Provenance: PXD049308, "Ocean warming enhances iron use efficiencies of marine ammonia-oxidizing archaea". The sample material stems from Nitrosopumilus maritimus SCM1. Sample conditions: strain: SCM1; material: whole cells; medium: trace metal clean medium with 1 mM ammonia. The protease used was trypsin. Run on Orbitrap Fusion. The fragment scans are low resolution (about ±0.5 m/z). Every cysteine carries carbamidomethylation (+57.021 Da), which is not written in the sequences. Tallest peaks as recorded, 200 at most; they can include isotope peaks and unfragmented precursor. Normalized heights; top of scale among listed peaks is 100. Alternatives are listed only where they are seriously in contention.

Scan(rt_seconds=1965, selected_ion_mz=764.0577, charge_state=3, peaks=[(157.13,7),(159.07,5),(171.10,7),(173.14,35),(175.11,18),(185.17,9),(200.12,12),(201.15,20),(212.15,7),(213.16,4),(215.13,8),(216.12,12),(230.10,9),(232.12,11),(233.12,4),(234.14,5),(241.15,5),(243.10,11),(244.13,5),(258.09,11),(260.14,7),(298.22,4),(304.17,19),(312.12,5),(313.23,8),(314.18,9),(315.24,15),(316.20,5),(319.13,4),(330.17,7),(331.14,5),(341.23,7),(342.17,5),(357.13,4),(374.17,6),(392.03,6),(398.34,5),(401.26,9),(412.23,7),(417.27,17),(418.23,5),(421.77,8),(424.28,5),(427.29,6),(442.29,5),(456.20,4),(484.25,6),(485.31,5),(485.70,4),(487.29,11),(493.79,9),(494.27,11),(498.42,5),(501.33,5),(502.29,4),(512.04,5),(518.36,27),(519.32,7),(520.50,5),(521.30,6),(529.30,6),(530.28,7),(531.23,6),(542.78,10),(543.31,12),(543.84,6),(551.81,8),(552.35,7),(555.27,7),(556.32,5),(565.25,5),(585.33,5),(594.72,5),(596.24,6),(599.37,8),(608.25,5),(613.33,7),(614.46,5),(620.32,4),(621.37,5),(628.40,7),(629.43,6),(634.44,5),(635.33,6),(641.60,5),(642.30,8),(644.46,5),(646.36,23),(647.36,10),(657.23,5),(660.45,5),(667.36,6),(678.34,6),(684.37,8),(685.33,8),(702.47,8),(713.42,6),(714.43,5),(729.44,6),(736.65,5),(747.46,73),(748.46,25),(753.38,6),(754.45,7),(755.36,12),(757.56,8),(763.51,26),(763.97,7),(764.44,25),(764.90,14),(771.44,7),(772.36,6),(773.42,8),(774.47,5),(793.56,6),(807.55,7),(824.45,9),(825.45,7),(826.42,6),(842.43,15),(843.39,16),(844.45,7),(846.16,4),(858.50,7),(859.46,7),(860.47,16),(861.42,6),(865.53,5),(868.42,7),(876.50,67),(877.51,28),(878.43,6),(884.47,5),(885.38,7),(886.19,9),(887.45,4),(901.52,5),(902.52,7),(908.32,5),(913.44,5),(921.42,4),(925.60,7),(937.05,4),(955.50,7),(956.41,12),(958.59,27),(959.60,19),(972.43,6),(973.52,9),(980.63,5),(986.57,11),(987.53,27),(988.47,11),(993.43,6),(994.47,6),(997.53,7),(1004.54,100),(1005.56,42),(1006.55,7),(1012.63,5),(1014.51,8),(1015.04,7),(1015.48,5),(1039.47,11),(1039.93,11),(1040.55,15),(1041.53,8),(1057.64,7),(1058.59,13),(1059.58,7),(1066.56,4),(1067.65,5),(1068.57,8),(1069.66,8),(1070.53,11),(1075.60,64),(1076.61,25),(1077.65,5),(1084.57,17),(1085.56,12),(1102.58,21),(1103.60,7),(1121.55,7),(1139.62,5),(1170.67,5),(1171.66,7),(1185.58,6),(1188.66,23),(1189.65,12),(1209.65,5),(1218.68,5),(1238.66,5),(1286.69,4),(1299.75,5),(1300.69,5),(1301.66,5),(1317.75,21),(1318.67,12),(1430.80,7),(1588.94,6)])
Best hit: SLNTNTASAIELAQETQTIER (99%)
Formula: C94H160N28O38
Monoisotopic mass: 2289.1448 Da
Backbone bonds with an ion: 16 of 20
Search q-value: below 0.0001
Protein: Phosphate transport regulator (Nmar_1038, A9A3K2)
Location: 143-163
Precursor neutral mass: 2289.151 Da
Peaks accounted for: 175.11 is y1, 304.17 is y2, 417.27 is y3, 518.36 is y4, 646.36 is y5, 747.46 is y6, 876.50 is y7, 1004.54 is y8, 1075.60 is y9, 1188.66 is y10, 1317.75 is y11, 1430.80 is y12, 1588.94 is y14, 201.15 is b2, 315.24 is b3, 530.28 is b5, 702.47 is b7, 860.47 is b9, 973.52 is b10, 487.29 is b10++, 1102.58 is b11, 1286.69 is b13, 628.40 is y5-H2O, 729.44 is y6-H2O, 858.50 is y7-H2O, 986.57 is y8-H2O, 987.53 is y8-NH3, 298.22 is b3-NH3, 613.33 is b6-H2O, 684.37 is b7-H2O, 685.33 is b7-NH3, 771.44 is b8-H2O, 842.43 is b9-H2O, 843.39 is b9-NH3, 1084.57 is b11-H2O, 542.78 is b11-H2O++, 173.14 is a2, 1058.59 is b20++ or y9-NH3, 418.23 is y3 M+1, 519.32 is y4 M+1, 647.36 is y5 M+1, 748.46 is y6 M+1, 844.45 is b9-NH3 M+1, 861.42 is b9 M+1, 877.51 is y7 M+1, 1005.56 is y8 M+1, 1076.61 is y9 M+1, 1085.56 is b11-H2O M+1, 1103.60 is b11 M+1, 1189.65 is y10 M+1, 1318.67 is y11 M+1